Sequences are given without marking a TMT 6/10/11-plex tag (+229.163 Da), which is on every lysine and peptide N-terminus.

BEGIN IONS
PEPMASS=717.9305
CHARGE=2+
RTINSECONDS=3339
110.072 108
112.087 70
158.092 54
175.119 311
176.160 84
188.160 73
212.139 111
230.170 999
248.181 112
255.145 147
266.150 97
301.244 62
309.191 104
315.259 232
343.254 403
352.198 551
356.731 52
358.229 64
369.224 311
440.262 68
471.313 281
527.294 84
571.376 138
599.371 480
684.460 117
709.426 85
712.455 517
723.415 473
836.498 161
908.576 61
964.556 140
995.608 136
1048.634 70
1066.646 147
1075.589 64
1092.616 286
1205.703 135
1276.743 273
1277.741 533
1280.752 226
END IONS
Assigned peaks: 112.087: imm R-NH3, 158.092: y1-NH3, 175.119: y1, 230.170: tag ion, 255.145: y2-NH3, 266.150: internal APP, 315.259: a1, 343.254: b1, 352.198: y3-NH3, 369.224: y3, 440.262: y4, 471.313: b2, 527.294: y5, 571.376: a3, 599.371: b3, 684.460: a4, 709.426: precursor-NH3++, 712.455: b4, 723.415: y7, 836.498: y8, 908.576: b6, 964.556: y9, 995.608: b7, 1048.634: b8-H2O, 1066.646: b8, 1075.589: y10-NH3, 1092.616: y10
Best candidate: LQQLPVSAPPR [almost certain]
Theoretical neutral mass: 1433.8557 Da
Precursor mass error: -6.5 ppm
Taxon: Equus caballus
Stretches of unproven order: P5-V6

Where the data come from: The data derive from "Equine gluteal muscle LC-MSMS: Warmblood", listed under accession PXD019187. The sample derives from Equus caballus. The digesting enzyme was trypsin. Mass spectrometer: Q Exactive HF.